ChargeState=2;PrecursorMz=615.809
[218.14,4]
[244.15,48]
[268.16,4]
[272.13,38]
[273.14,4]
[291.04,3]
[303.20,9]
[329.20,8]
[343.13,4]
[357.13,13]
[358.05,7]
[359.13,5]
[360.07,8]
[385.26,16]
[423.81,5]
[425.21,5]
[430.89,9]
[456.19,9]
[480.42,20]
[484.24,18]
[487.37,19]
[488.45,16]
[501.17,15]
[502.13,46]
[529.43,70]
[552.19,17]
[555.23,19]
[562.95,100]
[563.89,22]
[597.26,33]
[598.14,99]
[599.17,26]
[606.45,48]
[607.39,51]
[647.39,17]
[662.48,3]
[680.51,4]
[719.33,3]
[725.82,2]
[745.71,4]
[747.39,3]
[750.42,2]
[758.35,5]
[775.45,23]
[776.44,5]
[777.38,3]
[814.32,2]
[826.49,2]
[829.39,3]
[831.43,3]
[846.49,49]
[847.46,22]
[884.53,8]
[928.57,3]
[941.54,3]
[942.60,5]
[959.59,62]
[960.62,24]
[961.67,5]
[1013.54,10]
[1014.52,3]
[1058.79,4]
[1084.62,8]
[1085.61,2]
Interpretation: D[Carbamidomethyl]VLAQYHEAK - likely or [Carbamidomethyl]-DVLAQYHEAK - long shot
Too few site-determining ions to place the modification firmly.
Protein's organism: Saccharomyces cerevisiae
Identified fragments, taking the likeliest candidate: y2 = 218.14 | a2 = 244.15 | b2 = 272.13 | y3-H2O = 329.20 | a3 = 357.13 | b3 = 385.26 | y7^2 = 423.81 | b4 = 456.19 | y8^2 = 480.42 | y4 = 484.24 | p-H2O^2 = 606.45 | y5 = 647.39 | b6 = 747.39 | y6-NH3 = 758.35 | y6 = 775.45 | y6+i = 776.44 | y7-NH3 = 829.39 | y7 = 846.49 | y7+i = 847.46 | b7 = 884.53 | y8-H2O = 941.54 | y8-NH3 = 942.60 | y8 = 959.59 | y8+i = 960.62 | b8 = 1013.54 | b8+i = 1014.52 | b9 = 1084.62 | b9+i = 1085.61

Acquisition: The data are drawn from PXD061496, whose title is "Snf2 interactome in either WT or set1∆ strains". Derived from Saccharomyces cerevisiae. The sample: material: Snf2-GFP affinity purification; extract: GFP nanobody pull-down, in-gel trypsin digest. Cleavage enzyme: trypsin. Acquisition instrument: Orbitrap Fusion. Expect fragment mass errors of up to 0.5 m/z.